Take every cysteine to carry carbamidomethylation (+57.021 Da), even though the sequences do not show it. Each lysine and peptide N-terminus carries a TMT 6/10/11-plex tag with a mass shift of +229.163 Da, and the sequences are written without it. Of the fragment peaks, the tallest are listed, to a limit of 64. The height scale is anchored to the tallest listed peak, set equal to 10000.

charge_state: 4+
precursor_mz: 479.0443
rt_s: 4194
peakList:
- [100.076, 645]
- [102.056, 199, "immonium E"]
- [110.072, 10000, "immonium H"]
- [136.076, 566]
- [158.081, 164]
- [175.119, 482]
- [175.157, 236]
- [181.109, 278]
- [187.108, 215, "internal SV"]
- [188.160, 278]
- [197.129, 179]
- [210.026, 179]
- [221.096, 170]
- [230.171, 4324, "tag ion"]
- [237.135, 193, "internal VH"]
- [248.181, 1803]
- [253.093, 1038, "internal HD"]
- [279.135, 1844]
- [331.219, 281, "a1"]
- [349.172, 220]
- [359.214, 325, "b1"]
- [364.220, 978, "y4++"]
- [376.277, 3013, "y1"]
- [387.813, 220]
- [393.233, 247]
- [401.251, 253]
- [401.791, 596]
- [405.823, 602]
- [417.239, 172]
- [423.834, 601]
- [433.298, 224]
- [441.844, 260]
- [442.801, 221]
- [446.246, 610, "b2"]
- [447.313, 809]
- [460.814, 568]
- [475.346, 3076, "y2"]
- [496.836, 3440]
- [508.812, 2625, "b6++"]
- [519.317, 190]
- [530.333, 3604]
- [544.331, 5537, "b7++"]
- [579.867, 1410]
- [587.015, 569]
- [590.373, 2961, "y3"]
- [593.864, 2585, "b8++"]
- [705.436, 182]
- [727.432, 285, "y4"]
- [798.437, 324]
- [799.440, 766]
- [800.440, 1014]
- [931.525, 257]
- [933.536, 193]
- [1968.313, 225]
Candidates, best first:
#1 ESVGKGAVHDVK	99%
Modifications: only the fixed ones
Theoretical neutral mass: 1912.1350 Da
Intensity explained: 61%
Backbone bonds with an ion: 8 of 11
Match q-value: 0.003
Taxon: Homo sapiens
Precursor neutral mass: 1912.148 Da
Termini: one end was not made by the enzyme
Order not fixed by the main ion series: V3-G6

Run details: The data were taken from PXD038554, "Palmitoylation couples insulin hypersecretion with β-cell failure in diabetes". Sample organism: Mus musculus. The study asks how the depalmitoylation enzyme APT1 (Lypla1) shapes insulin secretion and β-cell failure in diabetes. Palmitoylated proteins were enriched by acyl-resin assisted capture from pancreatic islets of APT1 global knockout mice and profiled by TMT-labelled proteomics to find APT1 substrates, leading to Scamp1. Sample details: material: pancreatic islets; extract: acyl-RAC palmitoylated protein enrichment. Protease: trypsin. Instrument for these spectra: Q Exactive HF.